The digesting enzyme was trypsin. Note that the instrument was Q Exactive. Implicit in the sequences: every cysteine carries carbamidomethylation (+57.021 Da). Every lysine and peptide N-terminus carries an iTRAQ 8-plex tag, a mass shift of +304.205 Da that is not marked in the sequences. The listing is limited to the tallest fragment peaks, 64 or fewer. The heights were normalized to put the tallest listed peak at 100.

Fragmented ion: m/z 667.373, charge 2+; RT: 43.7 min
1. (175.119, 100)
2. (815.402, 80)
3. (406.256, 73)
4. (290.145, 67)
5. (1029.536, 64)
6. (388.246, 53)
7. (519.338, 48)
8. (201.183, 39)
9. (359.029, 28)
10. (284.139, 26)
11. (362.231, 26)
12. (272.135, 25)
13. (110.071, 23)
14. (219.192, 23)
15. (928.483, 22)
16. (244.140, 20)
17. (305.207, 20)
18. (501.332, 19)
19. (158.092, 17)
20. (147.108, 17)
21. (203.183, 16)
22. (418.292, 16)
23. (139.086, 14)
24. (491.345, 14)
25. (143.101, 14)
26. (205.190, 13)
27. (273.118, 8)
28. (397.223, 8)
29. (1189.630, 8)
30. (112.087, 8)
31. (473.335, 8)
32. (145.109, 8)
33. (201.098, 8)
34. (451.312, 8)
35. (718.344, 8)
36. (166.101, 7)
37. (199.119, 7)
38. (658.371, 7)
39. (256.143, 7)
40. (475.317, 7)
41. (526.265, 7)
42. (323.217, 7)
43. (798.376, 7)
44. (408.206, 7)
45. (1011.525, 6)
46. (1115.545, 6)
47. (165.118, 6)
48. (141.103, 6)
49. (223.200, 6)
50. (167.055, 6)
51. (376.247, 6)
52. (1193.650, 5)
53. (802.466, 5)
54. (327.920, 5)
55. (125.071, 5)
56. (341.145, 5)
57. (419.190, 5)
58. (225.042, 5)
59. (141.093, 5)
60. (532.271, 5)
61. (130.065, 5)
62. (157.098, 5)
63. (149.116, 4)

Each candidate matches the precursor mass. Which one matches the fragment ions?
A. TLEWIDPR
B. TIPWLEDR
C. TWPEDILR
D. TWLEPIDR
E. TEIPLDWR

Option B.

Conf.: 0.99
Peak labels: imm. R-17 (112.087), y1-17 (158.092), y1 (175.119), internal PW-28 (256.143), y2-18 (272.135), y2-17 (273.118), internal PW (284.139), y2 (290.145), internal IPW (397.223), b1 (406.256), y6^2 (408.206), y3 (419.190), a2 (491.345), b2-18 (501.332), b2 (519.338), internal PWLE (526.265), y4 (532.271), parent-18^2 (658.371), y5 (718.344), y6-17 (798.376), b4 (802.466), y6 (815.402), y7 (928.483)